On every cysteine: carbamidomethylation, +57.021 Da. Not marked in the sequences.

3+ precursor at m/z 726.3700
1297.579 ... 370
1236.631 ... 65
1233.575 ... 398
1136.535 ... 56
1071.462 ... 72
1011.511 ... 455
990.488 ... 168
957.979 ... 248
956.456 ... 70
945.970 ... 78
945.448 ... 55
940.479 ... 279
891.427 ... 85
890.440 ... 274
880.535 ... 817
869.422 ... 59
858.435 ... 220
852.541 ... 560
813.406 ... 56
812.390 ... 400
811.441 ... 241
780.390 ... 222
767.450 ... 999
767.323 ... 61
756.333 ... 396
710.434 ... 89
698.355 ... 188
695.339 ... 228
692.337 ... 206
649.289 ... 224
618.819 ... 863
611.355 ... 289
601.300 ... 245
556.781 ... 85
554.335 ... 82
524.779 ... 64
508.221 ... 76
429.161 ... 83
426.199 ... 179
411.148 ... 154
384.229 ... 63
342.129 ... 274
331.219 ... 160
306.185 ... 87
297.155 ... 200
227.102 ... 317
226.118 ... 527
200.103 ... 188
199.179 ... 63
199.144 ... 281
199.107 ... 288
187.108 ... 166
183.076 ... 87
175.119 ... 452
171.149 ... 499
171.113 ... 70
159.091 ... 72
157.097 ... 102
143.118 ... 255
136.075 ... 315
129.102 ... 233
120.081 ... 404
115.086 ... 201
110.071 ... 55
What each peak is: y1 +R 175.119, y4 +M[Oxidation]AD 508.221, y6 +FT 756.333, y7 +I 869.422, y8 +S 956.456, y9 +D 1071.462, y11 +PE 1297.579, y11^2 649.289, y15^2 812.390, b5 554.335, b6 +G 611.355, b6^2 306.185, b7 +V 710.434, b8 +G 767.450, b8^2 384.229, b9 +I 880.535, y6-CH4SO 692.337, y11-CH4SO 1233.575, y15-CH4SO^2 780.390, b2-NH3^2 120.081, a9 852.541, int PED 342.129, int PEDS 429.161
Peptide: RVVAQGVGIPEDSIFTM[Oxidation]ADR (99%)
Calculated mass: 2176.0947 Da; Backbone bonds with an ion: 11 of 19; From protein: Protein AMBP (AMBP, P02760); Residues: 166-185; Organism: Homo sapiens; Neutral mass: 2176.088 Da; Residues whose order the peaks leave open: R1-Q5, P10-E11, F15-T16, M17-D19

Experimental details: Sampled organism(s): Homo sapiens. The study characterises the normal human urinary proteome and endogenous peptidome as a reference for biomarker discovery. Urine from six healthy individuals was separated by ultrafiltration into a protein fraction and an endogenous peptide fraction, which were each fractionated and analysed by LC-MS/MS in duplicate injections. Sample conditions: material: urine; clinical group: healthy; extract: protein fraction (ultrafiltration retentate, digested); fraction: fraction 6; method: LC-MS/MS, Q Exactive. Fragmented by HCD.